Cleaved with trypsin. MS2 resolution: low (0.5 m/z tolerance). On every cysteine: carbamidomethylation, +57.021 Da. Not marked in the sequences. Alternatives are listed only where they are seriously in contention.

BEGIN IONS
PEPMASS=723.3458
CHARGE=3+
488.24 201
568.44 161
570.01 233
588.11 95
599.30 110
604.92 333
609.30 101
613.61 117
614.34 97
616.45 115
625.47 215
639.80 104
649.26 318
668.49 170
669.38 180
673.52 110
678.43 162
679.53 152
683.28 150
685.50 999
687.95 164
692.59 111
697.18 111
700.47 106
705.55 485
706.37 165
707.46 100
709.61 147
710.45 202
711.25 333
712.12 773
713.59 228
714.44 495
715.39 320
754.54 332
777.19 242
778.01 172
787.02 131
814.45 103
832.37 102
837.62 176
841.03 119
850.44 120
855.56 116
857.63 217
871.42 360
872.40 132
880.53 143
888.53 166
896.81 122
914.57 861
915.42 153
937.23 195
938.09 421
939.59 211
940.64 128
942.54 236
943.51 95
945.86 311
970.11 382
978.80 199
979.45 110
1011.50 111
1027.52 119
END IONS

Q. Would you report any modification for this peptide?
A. No, there is none to report.

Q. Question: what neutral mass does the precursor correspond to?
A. Using (m/z − 1.00728) × 3, the mass is 2167.016 Da.

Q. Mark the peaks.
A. 685.50 = y18+++; 914.57 = y16++; 871.42 = y8; 604.92 = y11++; 649.26 = b11++; 945.86 = b17++; 942.54 = y9; 857.63 = y15++; 488.24 = y4; 872.40 = y8 isotope; 1027.52 = y18++; 841.03 = b15++; 616.45 = y5; 1011.50 = b18++; 814.45 = y7; 943.51 = y9 isotope

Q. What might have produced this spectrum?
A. NPENCITMHEAGVVQPLMK
Certainty: 99%

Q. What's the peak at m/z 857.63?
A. Peak m/z 857.63 -> y15++: the last 15 residues (CITMHEAGVVQPLMK), charge 2+.

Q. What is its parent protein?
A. Armadillo repeat-containing protein 4 (CGI_10010784, K1PQZ3), residues 1023 to 1041 (other genes whose proteins hold it: 5).